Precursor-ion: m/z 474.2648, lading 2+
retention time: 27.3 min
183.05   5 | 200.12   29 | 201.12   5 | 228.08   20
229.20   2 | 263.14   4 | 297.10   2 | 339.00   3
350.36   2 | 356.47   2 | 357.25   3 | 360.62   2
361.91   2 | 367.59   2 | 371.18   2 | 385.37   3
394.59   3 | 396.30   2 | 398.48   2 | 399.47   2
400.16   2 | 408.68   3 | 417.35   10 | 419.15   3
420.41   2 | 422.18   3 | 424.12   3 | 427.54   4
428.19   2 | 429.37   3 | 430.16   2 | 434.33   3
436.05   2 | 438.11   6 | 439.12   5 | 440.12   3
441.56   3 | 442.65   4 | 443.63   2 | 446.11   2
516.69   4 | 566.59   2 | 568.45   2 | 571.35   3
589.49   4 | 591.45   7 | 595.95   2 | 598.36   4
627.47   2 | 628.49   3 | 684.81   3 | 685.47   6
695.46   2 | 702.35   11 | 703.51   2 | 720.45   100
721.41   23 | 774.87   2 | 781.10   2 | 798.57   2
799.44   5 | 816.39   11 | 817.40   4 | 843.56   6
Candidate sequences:
1) NIEKISML (99%)
Formula: C41H74N10O13S | Mass error: -0.7 ppm | Share of listed intensity explained: 64% | Backbone bonds with an ion: 6 of 7 | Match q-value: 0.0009 | Protein: Prothrombin (F2, P00734) | Precursor neutral mass: 946.515 Da | Termini: one end was not made by the enzyme | Order not fixed by the main ion series: K4-I5
Interpreted peaks: y2+ +ML (263.14) | y5+ +KIS (591.45) | y6+ +E (720.45) | y7++ +I (417.35) | b2+ +NI (228.08) | b3+ +E (357.25) | b5+ +KI (598.36) | b6+ +S (685.47) | b7+ +M (816.39) | y6-H2O+ (702.35) | b7-NH3+ (799.44) | a2+ (200.12) | y6-H2O+ isotope (703.51) | y6+ isotope (721.41) | b7+ isotope (817.40)

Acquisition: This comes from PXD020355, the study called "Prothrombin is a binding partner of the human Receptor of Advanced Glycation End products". This one is from Homo sapiens. Pull-down from human plasma with the RAGE ectodomain, SDS-PAGE, in-gel reduction/alkylation, sequential trypsin then chymotrypsin digestion; nanoLC on a C18 PepMap column, LTQ-Orbitrap XL, positive ESI, DDA with top-9 CID. Recorded for this sample: material: plasma; extract: pull-down eluate, SDS-PAGE gel band, trypsin and chymotrypsin in-gel digest; fraction: gel spot 36. Proteins were subjected to digestion with trypsin. The data were collected using CID fragmentation. Fragment tolerance: 0.5 m/z.